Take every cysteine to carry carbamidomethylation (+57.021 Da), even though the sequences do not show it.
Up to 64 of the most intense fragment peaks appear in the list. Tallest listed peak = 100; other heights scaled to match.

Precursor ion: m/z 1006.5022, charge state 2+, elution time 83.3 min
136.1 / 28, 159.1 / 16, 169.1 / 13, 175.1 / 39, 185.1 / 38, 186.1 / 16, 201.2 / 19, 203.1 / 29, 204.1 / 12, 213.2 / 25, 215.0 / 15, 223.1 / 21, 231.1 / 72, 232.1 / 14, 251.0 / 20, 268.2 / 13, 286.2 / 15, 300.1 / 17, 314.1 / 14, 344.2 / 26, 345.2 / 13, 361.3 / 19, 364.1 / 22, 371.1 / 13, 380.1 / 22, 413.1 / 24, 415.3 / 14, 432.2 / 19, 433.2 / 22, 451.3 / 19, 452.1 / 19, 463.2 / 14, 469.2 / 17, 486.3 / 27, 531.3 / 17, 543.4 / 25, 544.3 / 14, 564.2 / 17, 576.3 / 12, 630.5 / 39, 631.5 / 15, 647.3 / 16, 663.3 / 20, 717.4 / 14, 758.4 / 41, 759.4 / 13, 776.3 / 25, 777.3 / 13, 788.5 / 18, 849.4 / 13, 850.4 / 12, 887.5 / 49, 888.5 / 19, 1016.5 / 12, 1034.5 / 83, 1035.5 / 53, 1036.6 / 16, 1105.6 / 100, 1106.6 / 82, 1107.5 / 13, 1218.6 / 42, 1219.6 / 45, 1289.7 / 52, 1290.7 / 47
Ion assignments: 175.1 (y1 +R) | 486.3 (y4 +PIT) | 543.4 (y5 +G) | 630.5 (y6 +S) | 758.4 (y7 +Q) | 887.5 (y8 +E) | 1034.5 (y9 +F) | 1105.6 (y10 +A) | 1218.6 (y11 +I) | 1289.7 (y12 +A) | 231.1 (b2 +TE) | 344.2 (b3 +I) | 1016.5 (y9-H2O) | 213.2 (b2-H2O) | 413.1 (b4-H2O) | 576.3 (b5-H2O) | 776.3 (b7-H2O) | 203.1 (a2) | 136.1 (Y immonium) | 631.5 (y6 isotope) | 759.4 (y7 isotope) | 777.3 (b7-H2O isotope) | 888.5 (y8 isotope) | 1035.5 (y9 isotope) | 1106.6 (y10 isotope) | 1290.7 (y12 isotope)
Proposed peptide: TEISYEAIAFEQSGPITR
How sure: 0.99
Formula: C89H138N22O31 | Calculated monoisotopic mass: 2010.9898 Da | Precursor mass error: +0.0 ppm | Intensity explained: 60% | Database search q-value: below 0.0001 | Protein's organism: Mycolicibacterium smegmatis | Neutral mass: 2010.990 Da | Stretches of unproven order: T1-E2, S4-E6, P15-T17

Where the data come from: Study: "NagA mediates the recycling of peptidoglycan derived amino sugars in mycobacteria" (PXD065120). Organism: Mycolicibacterium smegmatis. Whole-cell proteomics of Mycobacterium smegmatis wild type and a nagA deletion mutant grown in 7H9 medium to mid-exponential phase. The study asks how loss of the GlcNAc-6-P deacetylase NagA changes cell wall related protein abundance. Sample details: material: whole cells; medium: Middlebrook 7H9; time: mid-exponential phase (OD600 0.8); genotype: nagA deletion mutant. Digestion enzyme: trypsin. Acquisition instrument: Orbitrap Fusion. Fragments were measured at unit resolution, so match them within 0.5 m/z.